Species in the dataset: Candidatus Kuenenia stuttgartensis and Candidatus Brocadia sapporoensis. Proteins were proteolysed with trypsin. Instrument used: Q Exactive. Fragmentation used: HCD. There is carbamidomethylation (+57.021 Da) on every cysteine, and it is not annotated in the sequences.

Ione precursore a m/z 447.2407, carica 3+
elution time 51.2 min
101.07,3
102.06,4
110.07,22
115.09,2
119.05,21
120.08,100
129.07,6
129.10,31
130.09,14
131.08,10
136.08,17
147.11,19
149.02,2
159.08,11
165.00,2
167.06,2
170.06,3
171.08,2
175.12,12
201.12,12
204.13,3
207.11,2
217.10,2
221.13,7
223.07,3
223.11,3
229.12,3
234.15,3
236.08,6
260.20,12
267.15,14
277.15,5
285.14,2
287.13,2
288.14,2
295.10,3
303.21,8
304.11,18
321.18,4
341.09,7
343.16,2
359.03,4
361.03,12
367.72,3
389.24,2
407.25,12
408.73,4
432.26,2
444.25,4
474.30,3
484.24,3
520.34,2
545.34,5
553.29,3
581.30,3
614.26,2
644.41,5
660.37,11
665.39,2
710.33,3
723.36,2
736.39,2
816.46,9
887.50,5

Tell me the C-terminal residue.
Arginine, written R.

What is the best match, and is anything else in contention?
FFSAAGVDIEKR
Posterior probability: 99%
Other contenders: none in contention

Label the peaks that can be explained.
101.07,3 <n/a>
102.06,4 <immonium E>
110.07,22 <n/a>
115.09,2 <n/a>
119.05,21 <n/a>
120.08,100 <immonium F>
129.07,6 <n/a>
129.10,31 <n/a>
130.09,14 <n/a>
131.08,10 <n/a>
136.08,17 <n/a>
147.11,19 <n/a>
149.02,2 <n/a>
159.08,11 <n/a>
165.00,2 <n/a>
167.06,2 <n/a>
170.06,3 <n/a>
171.08,2 <n/a>
175.12,12 <y1>
201.12,12 <n/a>
204.13,3 <n/a>
207.11,2 <n/a>
217.10,2 <n/a>
221.13,7 <n/a>
223.07,3 <n/a>
223.11,3 <n/a>
229.12,3 <n/a>
234.15,3 <n/a>
236.08,6 <n/a>
260.20,12 <n/a>
267.15,14 <a2>
277.15,5 <n/a>
285.14,2 <n/a>
287.13,2 <internal-SAAG>
288.14,2 <n/a>
295.10,3 <n/a>
303.21,8 <y2>
304.11,18 <n/a>
321.18,4 <n/a>
341.09,7 <n/a>
343.16,2 <internal-AGVD>
359.03,4 <n/a>
361.03,12 <n/a>
367.72,3 <n/a>
389.24,2 <n/a>
407.25,12 <n/a>
408.73,4 <y7^2>
432.26,2 <y3>
444.25,4 <y8^2>
474.30,3 <n/a>
484.24,3 <n/a>
520.34,2 <n/a>
545.34,5 <y4>
553.29,3 <n/a>
581.30,3 <n/a>
614.26,2 <n/a>
644.41,5 <n/a>
660.37,11 <y5>
665.39,2 <n/a>
710.33,3 <n/a>
723.36,2 <n/a>
736.39,2 <n/a>
816.46,9 <y7>
887.50,5 <y8>

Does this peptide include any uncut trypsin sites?
Total missed: 1 (after K11).